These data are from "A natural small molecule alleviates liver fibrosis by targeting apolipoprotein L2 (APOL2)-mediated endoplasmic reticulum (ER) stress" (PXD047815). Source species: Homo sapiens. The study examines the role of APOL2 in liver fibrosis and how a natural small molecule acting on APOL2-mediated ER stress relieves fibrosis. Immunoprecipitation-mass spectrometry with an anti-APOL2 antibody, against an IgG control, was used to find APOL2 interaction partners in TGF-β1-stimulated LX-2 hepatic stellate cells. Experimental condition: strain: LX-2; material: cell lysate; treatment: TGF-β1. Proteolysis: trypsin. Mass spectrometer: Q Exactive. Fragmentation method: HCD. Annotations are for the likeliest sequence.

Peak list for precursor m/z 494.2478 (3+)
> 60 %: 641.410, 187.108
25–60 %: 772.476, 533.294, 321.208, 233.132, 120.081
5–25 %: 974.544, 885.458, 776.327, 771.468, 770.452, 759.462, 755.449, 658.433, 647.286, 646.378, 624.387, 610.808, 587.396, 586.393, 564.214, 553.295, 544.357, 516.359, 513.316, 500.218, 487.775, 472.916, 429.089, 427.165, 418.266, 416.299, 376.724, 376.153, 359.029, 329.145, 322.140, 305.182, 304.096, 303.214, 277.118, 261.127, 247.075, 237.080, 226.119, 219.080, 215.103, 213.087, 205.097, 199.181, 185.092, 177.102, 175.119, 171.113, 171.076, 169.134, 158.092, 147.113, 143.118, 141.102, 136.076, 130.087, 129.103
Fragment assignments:
  147.113 y1
  303.214 y2
  416.299 y3
  544.357 y4
  641.410 y5
  321.208 y5++
  770.452 y6
  974.544 y8
  487.775 y8++
  553.295 y9++
  610.808 y10++
  261.127 b2
  376.153 b3
  564.214 b5
  129.103 y1-H2O
  130.087 y1-NH3
  624.387 y5-NH3
  376.724 y6-H2O++
  500.218 b5-CH4SO
  647.286 b6-CH4SO
  776.327 b7-CH4SO
  233.132 a2
  472.916 precursor-CH4SO+++
  304.096 internal-DMG
  120.081 imm F
Matches:
  M(+15.99)LDMGFEPQIRK, 0.99
Modified residues: oxidation on M1
Elemental formula: C64H105N17O19S2
Intensity explained: 47%
Cleavages seen: 10 of 11
Stretches of unproven order: M1-L2